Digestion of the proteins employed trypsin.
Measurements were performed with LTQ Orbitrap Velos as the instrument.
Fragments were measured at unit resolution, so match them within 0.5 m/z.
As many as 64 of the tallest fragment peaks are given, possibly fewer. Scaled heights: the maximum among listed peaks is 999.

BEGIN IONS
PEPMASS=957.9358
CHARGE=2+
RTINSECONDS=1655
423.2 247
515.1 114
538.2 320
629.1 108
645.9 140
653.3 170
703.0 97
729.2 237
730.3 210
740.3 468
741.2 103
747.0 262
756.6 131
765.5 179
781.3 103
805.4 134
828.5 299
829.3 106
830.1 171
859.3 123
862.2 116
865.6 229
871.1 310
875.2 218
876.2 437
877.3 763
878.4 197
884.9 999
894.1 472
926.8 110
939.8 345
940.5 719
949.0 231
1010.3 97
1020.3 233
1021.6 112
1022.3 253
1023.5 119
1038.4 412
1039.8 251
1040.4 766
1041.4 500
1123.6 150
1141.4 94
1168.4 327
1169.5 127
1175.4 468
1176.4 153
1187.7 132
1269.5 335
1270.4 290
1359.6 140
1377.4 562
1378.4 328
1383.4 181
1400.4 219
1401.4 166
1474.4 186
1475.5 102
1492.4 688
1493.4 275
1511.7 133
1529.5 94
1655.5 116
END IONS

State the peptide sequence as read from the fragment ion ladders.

Precursor neutral mass is 1913.857 Da (m/z 957.9358, charge state 2+).

Starting from water plus a proton (19.018), the y series reads from the C-terminus:
y(n) 423.2: +404.2 = an unread stretch
y(n) 538.2: +115.0 = D
y(n) 653.3: +115.1 = D
y(n) 740.3: +87.0 = S
y(n) 877.3: +137.0 = H
y(n) 1040.4: +163.1 = Y
y(n) 1168.4: +128.0 = K/Q
y(n) 1269.5: +101.1 = T
y(n) 1400.4: +130.9 = M
y(n) 1529.5: +129.1 = E
What remains between the final y ion and the whole peptide (MH+)? 385.4 = an unread stretch

With a proton (1.007) as the starting point, the b ladder from the N-terminus reads:
b(n) 515.1: +514.1 = an unread stretch
b(n) 875.2: +360.1 = an unread stretch
b(n) 1038.4: +163.2 = Y
b(n) 1175.4: +137.0 = H
b(n) 1377.4: +202.0 = possibly A + M, or D + S, or T + T (order not shown)
b(n) 1492.4: +115.0 = D
b(n) 1655.5: +163.1 = Y
Last b ion to whole peptide (MH+, less water): 241.4 = possibly K/Q + L/I (order not shown)

Putting the steps together: [385.4]EMT(K/Q)YHSDDY[241.4]. This is not a full sequence.

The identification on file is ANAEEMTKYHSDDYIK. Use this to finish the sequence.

385.4: ANAE, 385.160 by calculation
241.4: IK, 241.179 by calculation
The peptide's calculated mass is 1913.847 Da.

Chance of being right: 0.99
Ion assignments: 423.2 = y3 | 515.1 = b5 | 538.2 = y4 | 629.1 = b6-NH3 | 653.3 = y5 | 729.2 = b7-H2O | 740.3 = y6 | 741.2 = y6 isotope | 765.5 = y12++ | 859.3 = y7-H2O | 875.2 = b8 | 877.3 = y7 | 878.4 = y7 isotope | 884.9 = b15++ | 949.0 = p-H2O++ | 1020.3 = b9-H2O | 1022.3 = y8-H2O | 1038.4 = b9 | 1040.4 = y8 | 1041.4 = y8 isotope | 1168.4 = y9 | 1169.5 = y9 isotope | 1175.4 = b10 | 1176.4 = b10 isotope | 1269.5 = y10 | 1270.4 = y10 isotope | 1377.4 = b12 | 1378.4 = b12 isotope | 1400.4 = y11 | 1401.4 = y11 isotope | 1474.4 = b13-H2O | 1492.4 = b13 | 1493.4 = b13 isotope | 1529.5 = y12 | 1655.5 = b14